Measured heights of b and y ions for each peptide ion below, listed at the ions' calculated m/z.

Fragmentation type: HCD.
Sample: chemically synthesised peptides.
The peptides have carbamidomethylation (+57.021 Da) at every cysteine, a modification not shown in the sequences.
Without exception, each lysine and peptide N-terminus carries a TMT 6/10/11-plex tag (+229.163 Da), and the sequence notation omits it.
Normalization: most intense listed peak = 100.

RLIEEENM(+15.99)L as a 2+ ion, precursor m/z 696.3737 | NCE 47
132.10;12 [y1]
279.14;9 [y2]
371.24;62 [b4^2+]
386.27;58 [b1]
435.77;100 [b5^2+]
499.36;19 [b2]
500.29;85 [b6^2+]
557.31;59 [b7^2+]
612.44;15 [b3]
741.48;39 [b4]
870.52;41 [b5]
999.57;32 [b6]
1113.61;22 [b7]

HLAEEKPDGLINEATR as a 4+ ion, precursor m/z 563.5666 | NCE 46
175.12;37 [y1]
184.12;6 [b1^2+]
240.66;13 [b2^2+]
276.17;11 [y2]
340.70;8 [b4^2+]
347.20;25 [y3]
367.23;100 [b1]
389.57;4 [b6^3+]
405.22;3 [b5^2+]
476.25;17 [y4]
480.31;34 [b2]
551.35;17 [b3]
583.85;30 [b6^2+]
590.29;51 [y5]
680.39;14 [b4]
689.89;26 [b8^2+]
703.37;17 [y6]
718.40;16 [b9^2+]
721.91;1 [y11^2+]
774.94;2 [b10^2+]
809.44;11 [b5]
816.46;1 [y7]
873.48;10 [y8]
886.47;1 [y14^2+]
988.51;3 [y9]
1085.56;4 [y10]

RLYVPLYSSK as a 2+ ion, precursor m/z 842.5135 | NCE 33
376.28;37 [y1]
386.27;46 [b1]
463.31;25 [y2]
499.36;8 [b2]
550.34;33 [y3]
611.36;4 [b8^2+]
662.42;14 [b3]
713.40;24 [y4]
761.49;50 [b4]
826.49;6 [y5]
923.54;100 [y6]
971.62;13 [b6]
1022.61;16 [y7]
1134.69;10 [b7]
1185.67;13 [y8]
1298.76;29 [y9]

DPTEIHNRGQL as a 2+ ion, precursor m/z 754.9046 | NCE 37
345.20;94 [b1]
419.24;4 [y7^2+]
461.75;5 [b6^2+]
473.28;3 [y4]
518.77;4 [b7^2+]
543.30;4 [b3]
582.81;8 [y10^2+]
587.33;5 [y5]
596.82;8 [b8^2+]
625.33;6 [b9^2+]
672.34;28 [b4]
689.36;7 [b10^2+]
724.38;14 [y6]
785.42;16 [b5]
837.47;12 [y7]
922.48;7 [b6]
1067.56;4 [y9]
1164.61;100 [y10]

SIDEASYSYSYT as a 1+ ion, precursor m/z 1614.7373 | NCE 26
317.20;8 [b1]
430.29;17 [b2]
545.31;63 [b3]
674.36;43 [b4]
745.39;62 [b5]
832.42;63 [b6]
995.49;93 [b7]
1082.52;100 [b8]
1245.58;82 [b9]
1332.62;100 [b10]
1495.68;83 [b11]